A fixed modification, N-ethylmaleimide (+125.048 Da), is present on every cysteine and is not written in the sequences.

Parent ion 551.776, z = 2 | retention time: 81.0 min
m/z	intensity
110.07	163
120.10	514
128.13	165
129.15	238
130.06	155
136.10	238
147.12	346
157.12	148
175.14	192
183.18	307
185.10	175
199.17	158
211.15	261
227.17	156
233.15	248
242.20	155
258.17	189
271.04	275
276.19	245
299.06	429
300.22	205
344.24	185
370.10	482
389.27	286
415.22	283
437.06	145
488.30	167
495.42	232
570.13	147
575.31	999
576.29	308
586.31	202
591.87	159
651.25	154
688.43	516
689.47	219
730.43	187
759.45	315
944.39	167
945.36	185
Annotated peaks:
| m/z | ion |
|---|---|
| 129.15 | y1-H2O+ |
| 147.12 | y1+ |
| 258.17 | y2-H2O+ |
| 276.19 | y2+ |
| 344.24 | b2+ |
| 389.27 | y3+ |
| 415.22 | b3+ |
| 488.30 | y4+ |
| 575.31 | y5+ |
| 576.29 | y5+ iso1 |
| 688.43 | y6+ |
| 689.47 | y6+ iso1 |
| 759.45 | y7+ |
Shortlist:
* CDAISVLEK (confidence 0.99)
Elemental formula: C47H79N11O17S
Backbone bonds with an ion: 7 of 8
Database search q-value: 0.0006
Stretches of unproven order: C1-D2

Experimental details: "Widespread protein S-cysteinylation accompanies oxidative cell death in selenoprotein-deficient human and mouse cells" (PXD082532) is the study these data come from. Species listed for the study: Homo sapiens and Mus musculus. Conditions of this sample: extract: in-gel tryptic digest. Protease used: trypsin. The peptide ions were fragmented by HCD; the mass spectrometer was Orbitrap Fusion Lumos. The fragment scans are low resolution (about ±0.5 m/z).